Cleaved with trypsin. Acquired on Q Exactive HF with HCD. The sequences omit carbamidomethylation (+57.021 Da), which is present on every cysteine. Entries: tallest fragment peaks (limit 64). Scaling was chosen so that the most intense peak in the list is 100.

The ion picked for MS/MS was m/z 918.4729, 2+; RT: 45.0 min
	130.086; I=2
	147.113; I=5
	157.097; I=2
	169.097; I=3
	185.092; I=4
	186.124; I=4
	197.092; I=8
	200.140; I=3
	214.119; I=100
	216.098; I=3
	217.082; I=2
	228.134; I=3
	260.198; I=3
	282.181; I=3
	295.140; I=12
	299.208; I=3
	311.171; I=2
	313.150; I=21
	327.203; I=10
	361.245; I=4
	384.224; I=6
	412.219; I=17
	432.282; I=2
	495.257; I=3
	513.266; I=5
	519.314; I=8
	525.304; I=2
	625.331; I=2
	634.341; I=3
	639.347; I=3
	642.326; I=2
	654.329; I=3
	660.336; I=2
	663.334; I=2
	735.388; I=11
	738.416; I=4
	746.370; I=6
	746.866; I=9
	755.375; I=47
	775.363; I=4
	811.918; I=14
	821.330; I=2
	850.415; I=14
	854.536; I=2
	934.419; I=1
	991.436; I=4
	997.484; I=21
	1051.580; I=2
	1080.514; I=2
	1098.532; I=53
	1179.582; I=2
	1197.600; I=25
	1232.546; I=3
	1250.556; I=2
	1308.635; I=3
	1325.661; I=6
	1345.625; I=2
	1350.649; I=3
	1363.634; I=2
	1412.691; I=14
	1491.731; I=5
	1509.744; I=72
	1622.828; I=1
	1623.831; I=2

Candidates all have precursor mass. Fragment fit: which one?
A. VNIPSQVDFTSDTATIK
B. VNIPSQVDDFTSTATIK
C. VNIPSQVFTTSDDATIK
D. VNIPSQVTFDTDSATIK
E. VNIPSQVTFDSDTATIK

D - VNIPSQVTFDTDSATIK. Matched b and y ions: 18 for A, 17 for B, 18 for C, 22 for D and 20 for E.

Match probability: 0.99
Peak assignments:
- y1 +K, 147.11
- y2 +I, 260.20
- y3 +T, 361.25
- y4 +A, 432.28
- y5 +S, 519.31
- y6 +D, 634.34
- y7 +T, 735.39
- y8 +D, 850.42
- y9 +F, 997.48
- y10 +T, 1098.53
- y11 +V, 1197.60
- y12 +Q, 1325.66
- y12 2+, 663.33
- y13 +S, 1412.69
- y14 +P, 1509.74
- y14 2+, 755.38
- y15 +I, 1622.83
- y15 2+, 811.92
- b2 +VN, 214.12
- b3 +I, 327.20
- b6 +PSQ, 639.35
- b7 +V, 738.42
- y1-NH3, 130.09
- y10-H2O, 1080.51
- y11-H2O, 1179.58
- y12-NH3, 1308.64
- y12-H2O 2+, 654.33
- y14-H2O, 1491.73
- y14-H2O 2+, 746.37
- y14-NH3 2+, 746.87
- b2-NH3, 197.09
- a2, 186.12
- a3, 299.21
- PS-CO internal, 157.10
- PS internal, 185.09
- NI-CO internal, 200.14
- SQ internal, 216.10
- DT internal, 217.08
- NI internal, 228.13
- PSQ-H2O internal, 295.14
- PSQ internal, 313.15
- NIPS internal, 412.22
- PSQVT internal, 513.27
- PSQVTF internal, 660.34
- y15 isotope, 1623.83